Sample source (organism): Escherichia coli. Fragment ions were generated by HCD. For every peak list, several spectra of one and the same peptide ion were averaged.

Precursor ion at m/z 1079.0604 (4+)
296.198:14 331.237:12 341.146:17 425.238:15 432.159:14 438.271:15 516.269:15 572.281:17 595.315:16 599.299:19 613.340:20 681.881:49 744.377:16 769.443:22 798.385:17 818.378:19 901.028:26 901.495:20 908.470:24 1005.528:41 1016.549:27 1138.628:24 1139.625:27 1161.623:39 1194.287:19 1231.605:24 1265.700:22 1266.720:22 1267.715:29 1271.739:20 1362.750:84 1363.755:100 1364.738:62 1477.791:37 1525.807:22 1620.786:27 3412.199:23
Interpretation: LTVEDLTGGNFTITNGGVFGSLMSTPIIN(deam)PPQSAILGMHAIK
Match confidence: about even
Peak annotations: b3-H2O at 296.198; y3 at 331.237; b4-H2O at 425.238; y13++ at 681.881; y7 at 769.443; y17++ at 901.028; b12-NH3 at 1231.605; y12 at 1265.700; y12 isotope at 1266.720; y12 2nd isotope at 1267.715; y13 at 1362.750; y13 isotope at 1363.755; y13 2nd isotope at 1364.738; y14 at 1477.791